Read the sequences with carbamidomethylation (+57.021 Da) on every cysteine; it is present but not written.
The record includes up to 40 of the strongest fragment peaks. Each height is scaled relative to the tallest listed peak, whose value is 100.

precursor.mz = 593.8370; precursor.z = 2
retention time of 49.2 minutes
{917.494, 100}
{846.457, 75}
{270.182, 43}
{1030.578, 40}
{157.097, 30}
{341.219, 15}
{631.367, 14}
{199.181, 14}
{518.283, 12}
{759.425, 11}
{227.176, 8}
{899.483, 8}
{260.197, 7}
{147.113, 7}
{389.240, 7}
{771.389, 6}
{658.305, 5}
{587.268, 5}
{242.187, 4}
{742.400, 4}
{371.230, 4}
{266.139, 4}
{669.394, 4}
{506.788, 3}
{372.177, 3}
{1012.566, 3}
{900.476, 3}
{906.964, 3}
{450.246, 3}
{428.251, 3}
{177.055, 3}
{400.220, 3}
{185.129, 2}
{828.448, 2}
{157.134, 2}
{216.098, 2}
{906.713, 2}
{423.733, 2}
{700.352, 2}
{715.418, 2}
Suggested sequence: (carb)-LLASQLEEIK - 0.80
Neutral mass: 1185.659 Da
What each peak is:
y1: 147.113
y2: 260.197
y3: 389.240
y4: 518.283
y5: 631.367
y6: 759.425
y7: 846.457
y7^2: 423.733
y8: 917.494
y9: 1030.578
b1: 157.097
b2: 270.182
b3: 341.219
b4: 428.251
b6: 669.394
y3-H2O: 371.230
y6-NH3: 742.400
y7-H2O: 828.448
y8-H2O: 899.483
y8-NH3: 900.476
y8-H2O^2: 450.246
y9-H2O: 1012.566
y9-H2O^2: 506.788
a2: 242.187
internal LA-CO: 157.134
internal LA: 185.129
internal SQ: 216.098
internal LEE: 372.177
internal LASQ: 400.220

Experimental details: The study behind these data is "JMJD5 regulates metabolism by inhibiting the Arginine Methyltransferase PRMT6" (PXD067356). Species in the dataset: Homo sapiens and Mus musculus. Recorded for this sample: genotype: JMJD5 catalytically dead mutant. The enzyme used for digestion was trypsin. Mass spectrometer: Orbitrap Fusion Lumos. Fragmentation method: HCD.